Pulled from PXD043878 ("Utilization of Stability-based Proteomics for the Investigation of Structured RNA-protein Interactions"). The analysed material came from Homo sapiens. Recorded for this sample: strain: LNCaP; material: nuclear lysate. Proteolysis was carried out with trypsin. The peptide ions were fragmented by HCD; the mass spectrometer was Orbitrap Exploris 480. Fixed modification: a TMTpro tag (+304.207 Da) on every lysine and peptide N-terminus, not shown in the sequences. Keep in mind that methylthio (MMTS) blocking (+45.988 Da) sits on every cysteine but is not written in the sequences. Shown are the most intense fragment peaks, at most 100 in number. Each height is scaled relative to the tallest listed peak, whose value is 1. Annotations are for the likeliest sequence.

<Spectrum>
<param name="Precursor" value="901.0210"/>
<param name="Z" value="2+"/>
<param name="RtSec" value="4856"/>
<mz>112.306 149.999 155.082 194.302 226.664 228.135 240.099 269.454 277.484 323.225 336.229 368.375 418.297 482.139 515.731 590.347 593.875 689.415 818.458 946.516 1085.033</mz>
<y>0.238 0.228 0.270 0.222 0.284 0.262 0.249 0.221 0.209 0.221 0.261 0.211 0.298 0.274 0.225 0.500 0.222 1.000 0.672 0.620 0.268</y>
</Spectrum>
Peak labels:
b1 +I	418.30
b3 +DG	590.35
b4 +V	689.42
b5 +E	818.46
b6 +Q	946.52
internal LN	228.14
Proposed sequence: IDGVEQLNNILVIG [80%]